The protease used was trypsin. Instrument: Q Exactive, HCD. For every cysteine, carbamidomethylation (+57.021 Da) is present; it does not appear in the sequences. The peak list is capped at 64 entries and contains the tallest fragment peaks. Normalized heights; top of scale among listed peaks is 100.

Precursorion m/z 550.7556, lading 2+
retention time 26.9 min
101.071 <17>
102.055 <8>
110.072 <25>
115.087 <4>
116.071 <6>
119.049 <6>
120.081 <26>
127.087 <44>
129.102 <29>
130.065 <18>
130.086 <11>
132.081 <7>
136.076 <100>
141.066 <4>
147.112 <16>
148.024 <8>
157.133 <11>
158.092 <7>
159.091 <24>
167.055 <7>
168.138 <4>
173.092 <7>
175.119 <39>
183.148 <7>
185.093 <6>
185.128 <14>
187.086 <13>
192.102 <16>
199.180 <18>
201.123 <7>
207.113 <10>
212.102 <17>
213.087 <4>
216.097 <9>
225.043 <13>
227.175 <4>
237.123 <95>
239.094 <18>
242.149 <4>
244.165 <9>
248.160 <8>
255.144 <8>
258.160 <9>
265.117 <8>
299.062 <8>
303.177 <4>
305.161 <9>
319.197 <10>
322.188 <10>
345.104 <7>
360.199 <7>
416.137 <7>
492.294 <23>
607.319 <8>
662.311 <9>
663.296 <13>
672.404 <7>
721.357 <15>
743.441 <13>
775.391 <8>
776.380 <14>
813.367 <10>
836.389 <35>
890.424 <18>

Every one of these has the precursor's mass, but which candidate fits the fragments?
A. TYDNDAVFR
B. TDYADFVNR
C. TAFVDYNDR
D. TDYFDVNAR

Answer: A
How many b and y ions match? 7 for A, 2 for B, 2 for C and 3 for D.

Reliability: high
Assigned peaks:
m/z 120.081: immonium F
m/z 136.076: immonium Y
m/z 158.092: y1-NH3+
m/z 175.119: y1+
m/z 237.123: a2+
m/z 265.117: b2+
m/z 305.161: y2-NH3+
m/z 322.188: y2+
m/z 345.104: internal DND
m/z 492.294: y4+
m/z 607.319: y5+
m/z 721.357: y6+
m/z 836.389: y7+